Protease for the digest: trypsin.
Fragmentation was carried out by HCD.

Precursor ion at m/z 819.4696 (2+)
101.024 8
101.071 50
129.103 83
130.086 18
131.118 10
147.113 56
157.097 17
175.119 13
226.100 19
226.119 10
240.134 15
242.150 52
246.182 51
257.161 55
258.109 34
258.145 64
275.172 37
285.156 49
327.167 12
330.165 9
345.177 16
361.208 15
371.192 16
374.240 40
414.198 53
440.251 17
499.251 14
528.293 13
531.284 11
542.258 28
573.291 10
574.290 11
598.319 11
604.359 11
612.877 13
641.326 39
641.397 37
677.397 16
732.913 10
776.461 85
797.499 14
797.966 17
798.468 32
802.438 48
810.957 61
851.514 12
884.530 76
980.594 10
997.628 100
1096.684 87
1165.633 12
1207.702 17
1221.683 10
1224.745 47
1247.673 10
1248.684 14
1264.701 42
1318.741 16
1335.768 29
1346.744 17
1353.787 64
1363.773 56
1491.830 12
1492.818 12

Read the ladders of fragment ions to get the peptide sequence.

Converting the precursor at m/z 819.4696 (2+) to neutral mass gives 1636.925 Da.

Reading the y ions from the C-terminus, with water plus a proton (19.018) as the start:
y1 147.113: +128.095 = K
y2 275.172: +128.059 = Q
y3 374.240: +99.068 = V
y? 641.397: +267.157 = a gap, not read here
y? 797.499: +156.102 = R
y? 884.530: +87.031 = S
y? 1096.684: +212.154 = a gap that could be L/I + V
y? 1224.745: +128.061 = Q
y? 1353.787: +129.042 = E
MH+ - last y ion: 284.14 = a gap that could be F + H, or Q + R

From a start of one proton (1.007), the b ions read from the N-terminal end:
b? 157.097: +156.090 = a gap that could be R, or G + V
b? 285.156: +128.059 = Q
b? 414.198: +129.042 = E
b? 542.258: +128.060 = Q
b? 641.326: +99.068 = V
b? 1165.633: +524.307 = a gap, not read here
b? 1264.701: +99.068 = V
b? 1363.773: +99.072 = V
b? 1491.830: +128.057 = Q
Step from the last b ion to MH+ less water: 128.09 = K

b 641.326 plus y 884.530 differs from the neutral mass plus two protons by 113.08 = L/I
b 1165.633 plus y 641.397 differs from the neutral mass plus two protons by 168.09 = a gap that could be A + P

So far the sequence reads {156.090}QEQVLSR{168.09}VVQK, with masses in place of the unread parts. Any L could be I.

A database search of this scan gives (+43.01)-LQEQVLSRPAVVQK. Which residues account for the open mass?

(+43.01)-L accounts for the 156.090 gap (calc. 156.090).
PA accounts for the 168.09 gap (calc. 168.090).
The peptide's calculated mass is 1636.926 Da.

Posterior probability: 0.90
Labelled peaks: 147.113: y1, 275.172: y2, 374.240: y3, 641.397: y6, 797.499: y7, 884.530: y8, 1096.684: y10, 1224.745: y11, 612.877: y11++, 1353.787: y12, 677.397: y12++, 157.097: b1, 285.156: b2, 414.198: b3, 542.258: b4, 641.326: b5, 1165.633: b10, 1264.701: b11, 1363.773: b12, 1491.830: b13, 130.086: y1-NH3, 258.145: y2-NH3, 980.594: y9-NH3, 604.359: y11-NH3++, 1335.768: y12-H2O, 732.913: y13-NH3++, 1247.673: b11-NH3, 1346.744: b12-NH3, 129.103: a1, 257.161: a2, 810.957: parent-NH3++, 258.109: int(QE), 101.071: immonium Q, 1248.684: b11-NH3 isotope